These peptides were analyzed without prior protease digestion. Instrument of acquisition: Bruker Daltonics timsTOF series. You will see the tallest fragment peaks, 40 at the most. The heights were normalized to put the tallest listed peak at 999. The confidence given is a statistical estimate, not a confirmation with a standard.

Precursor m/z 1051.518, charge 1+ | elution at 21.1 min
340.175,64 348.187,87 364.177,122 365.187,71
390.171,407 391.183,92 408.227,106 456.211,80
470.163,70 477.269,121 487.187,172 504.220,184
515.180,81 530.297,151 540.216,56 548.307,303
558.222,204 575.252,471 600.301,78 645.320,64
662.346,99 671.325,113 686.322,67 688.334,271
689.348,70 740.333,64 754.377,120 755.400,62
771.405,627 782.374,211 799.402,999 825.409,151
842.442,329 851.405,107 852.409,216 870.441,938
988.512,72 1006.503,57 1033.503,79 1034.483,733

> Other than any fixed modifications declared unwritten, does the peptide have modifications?
The answer is no.

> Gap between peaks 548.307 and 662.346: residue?
The two peaks differ by 114.039; this matches asparagine (N), residue mass 114.043.

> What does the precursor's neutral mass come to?
1050.511 Da, i.e. (m/z − 1.00728) × 1.

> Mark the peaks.
  390.171 y3 +HAY
  504.220 y4 +N
  575.252 y5 +A
  688.334 y6 +I
  851.405 y7 +Y
  364.177 b3 +SLY
  477.269 b4 +I
  548.307 b5 +A
  662.346 b6 +N
  799.402 b7 +H
  870.441 b8 +A
  487.187 y4-NH3
  558.222 y5-NH3
  671.325 y6-NH3
  530.297 b5-H2O
  645.320 b6-NH3
  782.374 b7-NH3
  771.405 a7
  842.442 a8
  1033.503 precursor-H2O
  1034.483 precursor-NH3
  348.187 internal YIA
  689.348 y6 isotope

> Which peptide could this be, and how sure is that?
SLYIANHAY (prob. 0.99)

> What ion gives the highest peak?
m/z 799.402 is b7: the first 7 residues (SLYIANH), charge 1+.

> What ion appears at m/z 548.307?
m/z 548.307 is b5: the first 5 residues (SLYIA), charge 1+.

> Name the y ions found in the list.
y3, y4, y5, y6 and y7.

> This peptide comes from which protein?
Fructose-bisphosphate aldolase C (ALDOC, P09972), residues 356 to 364.